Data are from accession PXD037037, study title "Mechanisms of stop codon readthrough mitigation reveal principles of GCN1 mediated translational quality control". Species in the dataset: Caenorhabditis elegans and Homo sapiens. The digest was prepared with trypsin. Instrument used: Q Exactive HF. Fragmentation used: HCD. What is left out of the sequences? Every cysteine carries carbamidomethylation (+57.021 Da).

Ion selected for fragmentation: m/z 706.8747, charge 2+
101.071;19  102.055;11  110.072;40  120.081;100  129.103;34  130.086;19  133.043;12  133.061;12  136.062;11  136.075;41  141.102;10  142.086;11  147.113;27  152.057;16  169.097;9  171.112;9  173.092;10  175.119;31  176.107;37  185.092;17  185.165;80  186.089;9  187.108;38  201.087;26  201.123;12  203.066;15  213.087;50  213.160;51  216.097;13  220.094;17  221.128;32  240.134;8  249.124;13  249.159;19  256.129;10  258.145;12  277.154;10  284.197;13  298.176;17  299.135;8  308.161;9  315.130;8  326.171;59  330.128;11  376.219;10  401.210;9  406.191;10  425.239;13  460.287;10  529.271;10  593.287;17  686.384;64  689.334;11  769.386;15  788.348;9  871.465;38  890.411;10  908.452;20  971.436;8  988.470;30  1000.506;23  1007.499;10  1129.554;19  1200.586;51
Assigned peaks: y1 at 175.119, y4 at 460.287, y6 at 686.384, y8 at 871.465, y9 at 1000.506, y10 at 1129.554, y11 at 1200.586, b2 at 213.160, b3 at 284.197, a2 at 185.165, int(EGQ) at 315.130, int(AEE) at 330.128, imm. Q at 101.071, imm. E at 102.055
Proposed sequence: LVAEEGQPELTAR
How sure: secure
Chemical formula: C60H101N17O22
Calculated mass: 1411.7307 Da
Intensity explained: 31%
Protein match: ABC1 atypical kinase-like domain-containing protein (CELE_Y32H12A.7, Q9N534)
Location: 342-354
Organism: Caenorhabditis elegans
Precursor neutral mass: 1411.735 Da
Order not fixed by the main ion series: L1-V2, G6-Q7, P8-E9, L10-A12